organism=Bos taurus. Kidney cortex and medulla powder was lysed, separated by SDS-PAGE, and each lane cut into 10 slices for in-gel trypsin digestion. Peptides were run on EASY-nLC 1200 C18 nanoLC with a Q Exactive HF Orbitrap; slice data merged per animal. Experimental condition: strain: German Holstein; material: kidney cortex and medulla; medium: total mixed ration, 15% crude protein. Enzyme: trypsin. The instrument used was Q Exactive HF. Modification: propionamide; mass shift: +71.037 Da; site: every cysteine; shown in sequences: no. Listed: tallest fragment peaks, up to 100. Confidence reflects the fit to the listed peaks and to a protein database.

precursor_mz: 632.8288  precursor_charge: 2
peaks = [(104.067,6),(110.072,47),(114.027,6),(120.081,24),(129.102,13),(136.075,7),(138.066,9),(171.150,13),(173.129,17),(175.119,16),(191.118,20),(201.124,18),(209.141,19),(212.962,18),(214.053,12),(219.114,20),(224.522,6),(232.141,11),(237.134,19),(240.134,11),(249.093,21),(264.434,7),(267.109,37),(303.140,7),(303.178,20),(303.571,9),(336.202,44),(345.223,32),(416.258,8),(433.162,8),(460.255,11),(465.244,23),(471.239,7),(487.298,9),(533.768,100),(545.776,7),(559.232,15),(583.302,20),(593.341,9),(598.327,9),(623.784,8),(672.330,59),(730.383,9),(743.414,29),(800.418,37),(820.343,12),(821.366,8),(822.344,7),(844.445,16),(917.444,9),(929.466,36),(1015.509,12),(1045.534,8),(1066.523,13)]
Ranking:
  VVHEKPDDLGR | 90%
Calculated mass: 1263.6571 Da
Intensity explained: 58%
Bond coverage: 9 of 10
Precursor neutral mass: 1263.643 Da
Peptide ends: one end was not made by the enzyme
Residues whose order the peaks leave open: P6-D7
Ions assigned: 110.072 = imm H, 171.150 = a2, 175.119 = y1, 209.141 = int. VH-28, 232.141 = y2, 237.134 = int. VH, 267.109 = int. HE, 336.202 = b3, 345.223 = y3, 460.255 = y4, 465.244 = b4, 533.768 = y9(2+), 545.776 = b10(2+), 583.302 = y10(2+), 593.341 = b5, 672.330 = y6, 800.418 = y7, 929.466 = y8, 1015.509 = b9-18, 1066.523 = y9